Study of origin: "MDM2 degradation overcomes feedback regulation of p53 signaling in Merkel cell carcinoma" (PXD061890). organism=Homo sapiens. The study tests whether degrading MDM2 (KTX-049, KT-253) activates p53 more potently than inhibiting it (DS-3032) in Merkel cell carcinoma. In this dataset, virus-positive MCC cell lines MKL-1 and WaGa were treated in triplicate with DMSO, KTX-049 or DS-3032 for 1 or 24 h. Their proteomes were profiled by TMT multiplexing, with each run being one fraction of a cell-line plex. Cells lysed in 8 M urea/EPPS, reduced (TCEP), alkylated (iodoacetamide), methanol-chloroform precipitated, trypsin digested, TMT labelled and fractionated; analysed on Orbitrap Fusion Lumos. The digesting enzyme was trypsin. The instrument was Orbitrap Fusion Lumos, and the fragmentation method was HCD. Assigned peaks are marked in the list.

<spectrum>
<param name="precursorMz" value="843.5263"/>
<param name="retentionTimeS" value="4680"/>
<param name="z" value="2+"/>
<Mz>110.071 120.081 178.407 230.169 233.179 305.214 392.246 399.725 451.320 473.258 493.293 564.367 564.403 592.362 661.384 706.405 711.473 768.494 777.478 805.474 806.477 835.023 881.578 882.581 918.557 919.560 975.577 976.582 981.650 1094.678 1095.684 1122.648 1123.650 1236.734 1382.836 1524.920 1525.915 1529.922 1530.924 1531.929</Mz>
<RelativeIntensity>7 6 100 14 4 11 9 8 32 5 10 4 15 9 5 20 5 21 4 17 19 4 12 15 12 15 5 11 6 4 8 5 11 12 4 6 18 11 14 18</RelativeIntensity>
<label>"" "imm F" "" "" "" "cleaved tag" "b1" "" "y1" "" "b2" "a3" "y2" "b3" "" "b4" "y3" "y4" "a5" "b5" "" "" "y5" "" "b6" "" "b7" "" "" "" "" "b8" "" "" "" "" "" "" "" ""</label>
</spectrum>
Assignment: [+304.2071]-STVNVLGFLK[+304.2071] 99%
Molecular formula: C66[13C]14H134N14[15N]4O20 | Explained intensity: 38% | Backbone bonds with an ion: 9 of 9 | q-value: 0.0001 | Protein's organism: Homo sapiens | Precursor neutral mass: 1685.038 Da | Order not fixed by the main ion series: none